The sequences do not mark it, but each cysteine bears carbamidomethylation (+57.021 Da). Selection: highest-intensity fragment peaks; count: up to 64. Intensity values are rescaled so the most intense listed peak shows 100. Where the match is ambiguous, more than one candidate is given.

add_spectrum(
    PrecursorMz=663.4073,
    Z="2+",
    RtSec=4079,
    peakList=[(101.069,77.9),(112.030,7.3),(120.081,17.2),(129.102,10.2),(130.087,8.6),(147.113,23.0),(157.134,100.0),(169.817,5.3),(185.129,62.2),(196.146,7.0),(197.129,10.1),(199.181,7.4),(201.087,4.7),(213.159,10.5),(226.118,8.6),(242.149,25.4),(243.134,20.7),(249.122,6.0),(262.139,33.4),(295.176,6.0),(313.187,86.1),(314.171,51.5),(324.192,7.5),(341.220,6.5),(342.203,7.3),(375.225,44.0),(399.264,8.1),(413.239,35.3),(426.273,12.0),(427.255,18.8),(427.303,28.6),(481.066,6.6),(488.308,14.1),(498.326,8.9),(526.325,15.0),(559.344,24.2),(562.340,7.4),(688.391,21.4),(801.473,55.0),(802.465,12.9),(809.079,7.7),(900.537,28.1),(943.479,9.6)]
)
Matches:
* AIQLVLEALIDK | 99%
Formula: C61H108N14O18 | Cleavages seen: 10 of 11 | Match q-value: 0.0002 | Protein: Acetate kinase (ackA, S5ZP21) | Precursor neutral mass: 1324.800 Da | Residues the ladder does not order: A1-I2
Peak labels: 129.102 y1-H2O, 130.087 y1-NH3, 147.113 y1, 157.134 a2, 185.129 b2, 201.087 int EA, 213.159 int LV, 242.149 int IQ, 243.134 int LE, 262.139 y2, 295.176 b3-H2O, 313.187 b3, 314.171 int LEA, 324.192 int VLE-H2O, 341.220 int QLV, 342.203 int VLE, 375.225 y3, 413.239 int VLEA, 426.273 b4, 427.255 int LEAL, 488.308 y4, 559.344 y5, 562.340 y10-H2O²⁺, 688.391 y6, 801.473 y7, 900.537 y8

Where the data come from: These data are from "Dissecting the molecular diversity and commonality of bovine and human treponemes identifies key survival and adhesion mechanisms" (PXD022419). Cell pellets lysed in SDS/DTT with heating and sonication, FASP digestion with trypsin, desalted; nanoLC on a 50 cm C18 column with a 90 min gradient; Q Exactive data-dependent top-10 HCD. Conditions of this sample: organism: Treponema pedis; material: cell pellet. The sample was digested using trypsin. Instrument used: Q Exactive.